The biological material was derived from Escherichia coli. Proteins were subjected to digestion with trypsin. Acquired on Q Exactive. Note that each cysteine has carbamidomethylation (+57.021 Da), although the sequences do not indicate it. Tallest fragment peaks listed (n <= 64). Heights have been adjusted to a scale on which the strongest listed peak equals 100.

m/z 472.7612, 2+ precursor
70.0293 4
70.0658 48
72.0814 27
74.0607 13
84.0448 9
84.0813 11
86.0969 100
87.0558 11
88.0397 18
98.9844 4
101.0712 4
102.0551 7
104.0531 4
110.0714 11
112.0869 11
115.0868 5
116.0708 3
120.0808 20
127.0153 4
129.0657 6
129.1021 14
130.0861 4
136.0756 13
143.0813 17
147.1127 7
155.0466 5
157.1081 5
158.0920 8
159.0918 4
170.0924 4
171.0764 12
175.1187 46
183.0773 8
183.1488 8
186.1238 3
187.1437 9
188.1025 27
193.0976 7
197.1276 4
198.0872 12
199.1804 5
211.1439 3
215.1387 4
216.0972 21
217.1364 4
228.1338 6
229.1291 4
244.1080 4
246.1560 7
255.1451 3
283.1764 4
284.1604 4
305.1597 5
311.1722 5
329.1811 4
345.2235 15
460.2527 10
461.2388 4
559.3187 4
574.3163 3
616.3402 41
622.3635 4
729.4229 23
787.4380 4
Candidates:
1. NTLGVDAVR (0.98)
Mods: none
Formula: C39H69N13O14
Monoisotopic mass: 943.5087 Da
Explained intensity: 57%
Bonds covered: 6 of 8
Protein: DNA polymerase III subunit delta' (holB, P28631)
Precursor neutral mass: 943.508 Da
Order not shown by the fragments: N1-T2, A7-V8
What each peak is: 175.1187 [y(1)], 345.2235 [y(3)], 460.2527 [y(4)], 559.3187 [y(5)], 616.3402 [y(6)], 729.4229 [y(7)], 216.0972 [b(2)], 329.1811 [b(3)], 157.1081 [y(1)-H2O], 158.0920 [y(1)-NH3], 198.0872 [b(2)-H2O], 311.1722 [b(3)-H2O], 87.0558 [a(1)], 188.1025 [a(2)], 187.1437 [int TL-CO], 197.1276 [int TL-H2O], 215.1387 [int TL], 72.0814 [immonium V], 74.0607 [immonium T], 86.0969 [immonium L/I], 88.0397 [immonium D], 112.0869 [immonium R-NH3]